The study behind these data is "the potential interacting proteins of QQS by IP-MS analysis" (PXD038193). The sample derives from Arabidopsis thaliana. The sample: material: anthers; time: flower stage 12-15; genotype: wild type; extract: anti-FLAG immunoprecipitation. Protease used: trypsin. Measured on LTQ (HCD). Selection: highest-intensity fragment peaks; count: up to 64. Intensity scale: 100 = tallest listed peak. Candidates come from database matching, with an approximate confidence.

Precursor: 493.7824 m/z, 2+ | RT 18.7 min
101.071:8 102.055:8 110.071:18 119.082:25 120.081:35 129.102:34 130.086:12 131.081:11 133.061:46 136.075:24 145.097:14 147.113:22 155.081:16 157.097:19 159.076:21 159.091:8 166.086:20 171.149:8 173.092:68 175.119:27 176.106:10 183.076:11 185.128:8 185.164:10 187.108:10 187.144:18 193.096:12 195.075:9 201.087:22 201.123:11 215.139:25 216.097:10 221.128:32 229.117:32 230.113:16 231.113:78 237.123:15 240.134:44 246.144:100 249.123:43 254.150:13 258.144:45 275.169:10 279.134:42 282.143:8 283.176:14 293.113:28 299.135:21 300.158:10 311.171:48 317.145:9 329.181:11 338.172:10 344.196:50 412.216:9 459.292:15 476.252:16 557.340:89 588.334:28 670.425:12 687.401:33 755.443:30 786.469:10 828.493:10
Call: TGGTLPITAR, probability 0.85
Explained intensity: 14% | Order taken from the database: T1-G2, P6-A9
Fragment ions: a2 (131.081); b2 (159.076); y1 (175.119); b3 (216.097); b4-H2O (299.135); b4 (317.145); b5-H2O (412.216); y5 (557.340); y6 (670.425); y8 (828.493)